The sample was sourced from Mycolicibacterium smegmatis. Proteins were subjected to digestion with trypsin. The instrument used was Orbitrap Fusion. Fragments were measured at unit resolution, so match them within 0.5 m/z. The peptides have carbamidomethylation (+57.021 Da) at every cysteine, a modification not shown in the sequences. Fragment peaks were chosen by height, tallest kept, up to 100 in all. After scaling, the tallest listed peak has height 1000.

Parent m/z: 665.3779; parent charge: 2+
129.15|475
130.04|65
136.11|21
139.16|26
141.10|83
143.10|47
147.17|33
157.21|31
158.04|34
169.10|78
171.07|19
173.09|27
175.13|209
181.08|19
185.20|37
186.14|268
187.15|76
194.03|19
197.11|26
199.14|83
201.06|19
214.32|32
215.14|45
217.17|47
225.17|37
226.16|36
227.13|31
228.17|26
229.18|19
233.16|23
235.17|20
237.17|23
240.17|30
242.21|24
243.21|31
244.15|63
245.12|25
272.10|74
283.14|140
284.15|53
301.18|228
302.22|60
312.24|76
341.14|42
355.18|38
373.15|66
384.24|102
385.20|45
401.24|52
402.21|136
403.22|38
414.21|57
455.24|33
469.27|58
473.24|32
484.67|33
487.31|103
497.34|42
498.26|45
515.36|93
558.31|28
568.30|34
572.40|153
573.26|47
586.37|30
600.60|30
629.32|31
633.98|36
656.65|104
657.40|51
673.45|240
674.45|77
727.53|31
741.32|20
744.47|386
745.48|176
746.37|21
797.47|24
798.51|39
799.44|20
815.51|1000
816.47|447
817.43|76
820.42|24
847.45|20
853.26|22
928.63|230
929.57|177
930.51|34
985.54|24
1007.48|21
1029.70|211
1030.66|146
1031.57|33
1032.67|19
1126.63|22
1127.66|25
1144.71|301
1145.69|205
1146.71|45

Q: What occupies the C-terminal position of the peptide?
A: Arginine, written R.

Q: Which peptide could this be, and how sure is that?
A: GKDTIAATGNILR 99%

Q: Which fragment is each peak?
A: y1-H2O = 157.21, b2-NH3 = 169.10, y1 = 175.13, b2 = 186.14, b3-H2O = 283.14, b3 = 301.18, b4-H2O = 384.24, y3 = 401.24, b4 = 402.21, b4 13C = 403.22, a5 = 487.31, b5 or y4 = 515.36, b6-H2O = 568.30, y5 = 572.40, y5 13C = 573.26, b6 = 586.37, parent-H2O 2+ = 656.65, b7 = 657.40, y6 = 673.45, y6 13C = 674.45, y7-NH3 = 727.53, y7 = 744.47, y7 13C = 745.48, y8 = 815.51, y8 13C = 816.47, y9 = 928.63, b10 = 929.57, b10 13C = 930.51, y10 = 1029.70, y10 13C = 1030.66, y11-H2O = 1126.63, y11 = 1144.71, y11 13C = 1145.69